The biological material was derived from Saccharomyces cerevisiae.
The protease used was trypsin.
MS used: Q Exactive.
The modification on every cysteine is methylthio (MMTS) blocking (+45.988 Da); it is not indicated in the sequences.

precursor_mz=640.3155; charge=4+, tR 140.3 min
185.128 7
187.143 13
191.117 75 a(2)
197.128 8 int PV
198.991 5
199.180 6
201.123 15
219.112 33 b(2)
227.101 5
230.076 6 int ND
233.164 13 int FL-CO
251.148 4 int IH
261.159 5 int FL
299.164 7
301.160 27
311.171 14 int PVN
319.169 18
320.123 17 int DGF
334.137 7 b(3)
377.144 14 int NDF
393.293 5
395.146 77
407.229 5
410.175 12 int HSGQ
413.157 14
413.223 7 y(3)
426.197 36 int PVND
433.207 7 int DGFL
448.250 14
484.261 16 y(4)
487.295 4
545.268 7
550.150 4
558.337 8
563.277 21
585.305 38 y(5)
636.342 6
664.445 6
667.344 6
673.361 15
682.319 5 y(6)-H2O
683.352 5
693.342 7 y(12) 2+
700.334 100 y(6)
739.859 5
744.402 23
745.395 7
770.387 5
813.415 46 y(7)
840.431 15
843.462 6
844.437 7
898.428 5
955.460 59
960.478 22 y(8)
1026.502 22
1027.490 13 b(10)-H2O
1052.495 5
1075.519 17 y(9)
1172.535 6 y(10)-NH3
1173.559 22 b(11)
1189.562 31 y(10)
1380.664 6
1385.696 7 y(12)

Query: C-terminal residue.
Histidine, written H.

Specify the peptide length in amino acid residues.
It contains 23 residues.

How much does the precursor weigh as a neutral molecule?
2557.233 Da, the result of (m/z minus 1.00728) times 4.

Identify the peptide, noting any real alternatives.
FADGFLIHSGQPVNDFIDTATRH (high, 99%)

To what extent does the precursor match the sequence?
The expected m/z is 640.3160, making the error -0.8 ppm.